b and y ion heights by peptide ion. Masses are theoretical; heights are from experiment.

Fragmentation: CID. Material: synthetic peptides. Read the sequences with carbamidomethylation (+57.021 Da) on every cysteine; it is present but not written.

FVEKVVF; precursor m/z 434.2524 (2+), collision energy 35
1) 166.086;300 y1
2) 247.144;330 b2
3) 265.155;50 y2
4) 351.713;140 b6²⁺
5) 360.718;30 y6²⁺
6) 376.187;30 b3
7) 492.318;60 y4
8) 504.282;20 b4
9) 603.350;100 b5
10) 621.361;1000 y5
11) 702.419;520 b6
12) 720.429;80 y6

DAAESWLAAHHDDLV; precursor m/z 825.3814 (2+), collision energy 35
1) 258.108;10 b3
2) 387.151;30 b4
3) 403.693;10 y7²⁺
4) 474.183;20 b5
5) 595.273;20 b11²⁺
6) 598.283;100 y5
7) 632.309;50 y11²⁺
8) 652.786;110 b12²⁺
9) 660.262;50 b6
10) 696.831;40 y12²⁺
11) 710.300;1000 b13²⁺
12) 732.349;100 y13²⁺
13) 735.342;160 y6
14) 766.842;730 b14²⁺
15) 767.868;160 y14²⁺
16) 773.346;60 b7
17) 806.379;160 y7
18) 844.384;30 b8
19) 877.416;290 y8
20) 915.421;30 b9
21) 990.500;210 y9
22) 1052.480;60 b10
23) 1176.580;100 y10
24) 1189.538;40 b11
25) 1263.612;110 y11
26) 1304.565;10 b12
27) 1392.654;20 y12
28) 1419.592;10 b13

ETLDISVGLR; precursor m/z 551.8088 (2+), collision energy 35
1) 175.119;30 y1
2) 231.098;20 b2
3) 288.203;30 y2
4) 345.224;1000 y3
5) 436.764;50 y8²⁺
6) 444.293;210 y4
7) 459.209;40 b4
8) 487.287;20 y9²⁺
9) 531.325;670 y5
10) 572.293;50 b5
11) 644.409;170 y6
12) 659.325;40 b6
13) 758.393;80 b7
14) 759.436;170 y7
15) 872.520;110 y8
16) 928.499;10 b9

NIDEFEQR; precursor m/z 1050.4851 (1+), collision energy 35
1) 303.178;70 y2
2) 579.289;200 y4
3) 619.272;20 b5
4) 708.331;1000 y5
5) 748.315;20 b6
6) 823.358;70 y6
7) 876.373;30 b7
8) 936.442;20 y7

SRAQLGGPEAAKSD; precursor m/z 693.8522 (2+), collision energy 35
1) 244.140;30 b2
2) 315.178;20 b3
3) 349.172;100 y3
4) 420.209;70 y4
5) 443.236;60 b4
6) 448.733;40 b9²⁺
7) 484.251;120 b10²⁺
8) 491.246;80 y5
9) 519.770;70 b11²⁺
10) 556.320;160 b5
11) 572.286;10 y12²⁺
12) 583.817;90 b12²⁺
13) 613.342;140 b6
14) 620.289;30 y6
15) 627.333;770 b13²⁺
16) 650.336;90 y13²⁺
17) 670.363;160 b7
18) 717.341;40 y7
19) 767.416;20 b8
20) 774.363;50 y8
21) 831.384;110 y9
22) 896.458;230 b9
23) 944.468;50 y10
24) 967.496;340 b10
25) 1038.533;1000 b11
26) 1143.564;40 y12
27) 1166.628;50 b12

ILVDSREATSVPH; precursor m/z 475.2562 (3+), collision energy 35
1) 156.077;10 y1
2) 227.175;100 b2
3) 253.130;20 y2
4) 326.244;10 b3
5) 439.230;20 y4
6) 441.271;10 b4
7) 442.745;20 b8²⁺
8) 492.249;80 y9²⁺
9) 493.269;20 b9²⁺
10) 540.278;20 y5
11) 549.762;80 y10²⁺
12) 599.297;1000 y11²⁺
13) 634.846;10 b12²⁺
14) 655.839;110 y12²⁺

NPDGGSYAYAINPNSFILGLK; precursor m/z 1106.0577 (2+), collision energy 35
1) 317.218;20 y3
2) 327.130;10 b3
3) 430.302;100 y4
4) 528.205;30 b6
5) 543.386;60 y5
6) 690.455;50 y6
7) 691.268;110 b7
8) 725.409;20 y13²⁺
9) 762.305;140 b8
10) 777.487;90 y7
11) 842.459;40 y15²⁺
12) 885.975;20 y16²⁺
13) 891.530;170 y8
14) 914.486;10 y17²⁺
15) 925.369;230 b9
16) 942.996;90 y18²⁺
17) 988.583;1000 y9
18) 996.406;260 b10
19) 1000.510;20 y19²⁺
20) 1049.036;340 y20²⁺
21) 1109.490;40 b11
22) 1215.710;490 y11
23) 1223.533;280 b12
24) 1286.747;730 y12
25) 1320.585;30 b13
26) 1434.628;10 b14
27) 1449.810;470 y13
28) 1520.847;260 y14
29) 1521.661;240 b15
30) 1668.729;20 b16
31) 1683.911;60 y15
32) 1770.943;30 y16
33) 1781.813;40 b17
34) 1827.964;20 y17
35) 1884.985;50 y18
36) 1894.897;30 b18

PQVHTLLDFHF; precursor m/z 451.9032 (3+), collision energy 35
1) 166.086;132 y1
2) 226.119;132 b2
3) 231.627;105 b4²⁺
4) 282.150;421 b5²⁺
5) 303.145;342 y2
6) 325.187;132 b3
7) 338.692;395 b6²⁺
8) 339.666;395 y5²⁺
9) 395.235;395 b7²⁺
10) 450.214;79 y3
11) 462.246;184 b4
12) 515.261;26 y8²⁺
13) 526.282;263 b9²⁺
14) 563.294;237 b5
15) 565.241;658 y4
16) 594.812;237 b10²⁺
17) 628.825;105 y10²⁺
18) 676.378;184 b6
19) 678.325;1000 y5
20) 789.462;79 b7
21) 791.409;184 y6
22) 892.456;53 y7
23) 904.489;53 b8
24) 1051.557;26 b9

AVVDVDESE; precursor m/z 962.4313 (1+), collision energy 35
1) 385.208;170 b4
2) 479.162;30 y4
3) 484.277;290 b5
4) 578.230;80 y5
5) 599.304;210 b6
6) 693.257;220 y6
7) 728.346;840 b7
8) 792.326;280 y7
9) 815.378;1000 b8
10) 891.394;20 y8

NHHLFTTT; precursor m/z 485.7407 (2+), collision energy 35
1) 221.113;169 y2
2) 252.109;117 b2
3) 322.161;156 y3
4) 325.164;65 b5²⁺
5) 375.688;195 b6²⁺
6) 389.168;78 b3
7) 426.212;1000 b7²⁺
8) 428.719;299 y7²⁺
9) 469.229;195 y4
10) 502.252;156 b4
11) 582.313;26 y5
12) 649.320;571 b5
13) 719.372;65 y6
14) 750.368;221 b6
15) 851.416;52 b7

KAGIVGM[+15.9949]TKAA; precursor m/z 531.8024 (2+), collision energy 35
1) 161.092;30 y2
2) 200.139;40 b2
3) 257.161;20 b3
4) 289.187;40 y3
5) 370.245;190 b4
6) 387.713;40 b8²⁺
7) 390.235;60 y4
8) 403.726;50 y8²⁺
9) 432.236;20 y9²⁺
10) 451.760;160 b9²⁺
11) 467.755;110 y10²⁺
12) 469.313;380 b5
13) 487.279;1000 b10²⁺
14) 526.335;30 b6
15) 537.270;10 y5
16) 594.292;220 y6
17) 673.370;120 b7
18) 693.360;270 y7
19) 774.418;250 b8
20) 806.444;30 y8
21) 863.466;170 y9
22) 902.513;140 b9
23) 934.503;340 y10

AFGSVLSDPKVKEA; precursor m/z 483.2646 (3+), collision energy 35
1) 219.098;100 y2
2) 336.208;140 y6²⁺
3) 363.166;20 b4
4) 393.721;20 y7²⁺
5) 437.237;40 y8²⁺
6) 446.261;20 y4
7) 462.235;20 b5
8) 493.779;70 y9²⁺
9) 501.766;30 b10²⁺
10) 543.314;80 y10²⁺
11) 574.356;60 y5
12) 575.319;30 b6
13) 586.830;40 y11²⁺
14) 615.340;1000 y12²⁺
15) 662.351;20 b7
16) 671.409;60 y6
17) 679.869;20 b13²⁺
18) 688.875;80 y13²⁺
19) 777.378;30 b8

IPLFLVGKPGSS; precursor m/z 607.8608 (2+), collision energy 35
1) 211.144;125 b2
2) 324.228;83 b3
3) 347.156;417 y4
4) 372.716;28 y8²⁺
5) 446.250;361 y9²⁺
6) 471.297;486 b4
7) 475.251;167 y5
8) 483.313;42 b9²⁺
9) 502.792;42 y10²⁺
10) 511.823;42 b10²⁺
11) 532.273;1000 y6
12) 551.319;972 y11²⁺
13) 555.340;111 b11²⁺
14) 584.381;347 b5
15) 631.341;819 y7
16) 683.449;486 b6
17) 740.471;139 b7
18) 744.425;708 y8
19) 868.565;250 b8
20) 891.493;569 y9
21) 965.618;14 b9
22) 1004.578;250 y10
23) 1101.630;69 y11

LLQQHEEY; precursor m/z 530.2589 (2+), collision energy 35
1) 182.081;170 y1
2) 227.175;130 b2
3) 311.124;20 y2
4) 355.234;70 b3
5) 375.201;20 b6²⁺
6) 417.175;200 y6²⁺
7) 440.166;1000 y3
8) 473.717;90 y7²⁺
9) 483.293;40 b4
10) 577.225;120 y4
11) 620.352;50 b5
12) 705.284;180 y5
13) 749.394;110 b6
14) 833.342;430 y6
15) 878.437;410 b7
16) 946.427;30 y7